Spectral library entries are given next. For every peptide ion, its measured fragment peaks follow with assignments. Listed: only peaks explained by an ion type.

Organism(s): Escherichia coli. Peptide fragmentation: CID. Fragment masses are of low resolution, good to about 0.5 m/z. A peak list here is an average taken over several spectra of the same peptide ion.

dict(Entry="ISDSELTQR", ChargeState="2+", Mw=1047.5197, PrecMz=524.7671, Mz=[173.10,175.10,201.00,298.10,303.10,316.10,403.10,404.20,405.20,424.60,514.20,515.90,627.10,645.10,646.20,647.30,728.20,733.30,734.40,746.20,830.30,848.30,849.30,856.20,917.30,935.30,936.30], rel=[4,5,10,3,12,4,4,39,8,3,5,100,5,13,18,4,5,19,7,3,3,60,21,2,2,19,8], annotation=["a2","y1","b2","b3-H2O","y2","b3","b4","y3","y3 isotope","y7 2+","b5-H2O","precursor-H2O 2+","b6-H2O","b6","y5","y5 isotope","b7-H2O","y6","y6 isotope","b7","y7-H2O","y7","y7 isotope","b8-H2O","y8-H2O","y8","y8 isotope"])
Probability correct: 99%

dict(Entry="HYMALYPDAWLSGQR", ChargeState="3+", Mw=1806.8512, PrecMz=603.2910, Mz=[360.30,447.30,448.30,506.50,515.40,531.60,543.20,560.30,561.30,616.20,625.00,672.50,681.50,716.00,725.00,728.40,746.40,747.40,779.40,780.40,817.60,991.50,1029.50,1062.40,1063.50,1248.40], rel=[24,78,14,17,100,18,8,51,13,23,36,7,85,7,54,6,25,8,91,34,11,9,8,21,11,6], annotation=["y3","y4","y4 isotope","y9-H2O 2+","y9 2+","b9 2+","y5-NH3","y5","y5 isotope","b5","b10 2+","b11-H2O 2+","b11 2+","b12-H2O 2+","b12 2+","y6-H2O","y6","y6 isotope","b6","b6 isotope","b14 2+ or y7","b8","y9","b9","b9 isotope","b10"])
Probability correct: 99%

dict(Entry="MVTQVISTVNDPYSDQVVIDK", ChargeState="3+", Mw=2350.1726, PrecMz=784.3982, Mz=[375.40,474.30,559.30,582.40,639.90,654.40,672.40,673.40,696.80,741.50,746.80,816.50,840.60,860.50,897.30,903.40,904.40,939.60,941.50,959.60,960.60,989.10,1045.70,1073.60,1074.40,1163.50,1164.40,1188.50,1189.40,1278.60,1392.70,1393.60], rel=[8,11,9,37,10,8,29,7,11,6,17,9,100,4,24,16,6,19,10,12,5,40,27,6,4,18,5,12,6,4,4,4], annotation=["y3","y4","b5","y10 2+","y11 2+","b6-H2O","b6","b6 isotope","y12 2+","b7-H2O","y13 2+","y7","y15 2+","b8","y16 2+","y8","y8 isotope","b17 2+","b9-H2O","b9","b9 isotope","b18 2+","b19 2+","b10","b10 isotope","y10","y10 isotope","b11","b11 isotope","y11","y12","y12 isotope"])
Probability correct: 99%